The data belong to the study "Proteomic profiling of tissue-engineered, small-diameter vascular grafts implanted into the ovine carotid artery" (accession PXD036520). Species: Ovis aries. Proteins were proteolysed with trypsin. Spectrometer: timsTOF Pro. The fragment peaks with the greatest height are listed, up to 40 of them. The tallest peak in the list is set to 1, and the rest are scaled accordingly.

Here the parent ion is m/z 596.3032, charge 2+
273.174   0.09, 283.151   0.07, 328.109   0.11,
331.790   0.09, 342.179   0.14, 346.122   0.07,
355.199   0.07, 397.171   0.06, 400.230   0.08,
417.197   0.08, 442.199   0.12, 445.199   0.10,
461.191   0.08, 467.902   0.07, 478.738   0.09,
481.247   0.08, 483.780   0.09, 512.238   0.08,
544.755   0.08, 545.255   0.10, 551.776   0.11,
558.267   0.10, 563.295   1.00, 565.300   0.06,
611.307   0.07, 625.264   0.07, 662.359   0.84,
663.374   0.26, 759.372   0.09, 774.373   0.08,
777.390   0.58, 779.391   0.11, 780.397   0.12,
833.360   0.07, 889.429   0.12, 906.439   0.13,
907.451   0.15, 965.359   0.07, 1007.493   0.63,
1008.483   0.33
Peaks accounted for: [(400.230, "y3 +QPR"), (563.295, "y4 +Y"), (662.359, "y5 +V"), (777.390, "y6 +D"), (906.439, "y7 +E"), (1007.493, "y8 +T"), (759.372, "y6-H2O"), (445.199, "y7-NH3²⁺"), (551.776, "y9-H2O²⁺"), (512.238, "b5-H2O"), (611.307, "b6-H2O"), (774.373, "b7-H2O")]
Proposed peptides: {"ALTEDVYQPR": "high"}
Calculated monoisotopic mass: 1190.5932 Da
Precursor mass error: -1.1 ppm
Share of listed intensity explained: 56%
Bonds covered: 6 of 9
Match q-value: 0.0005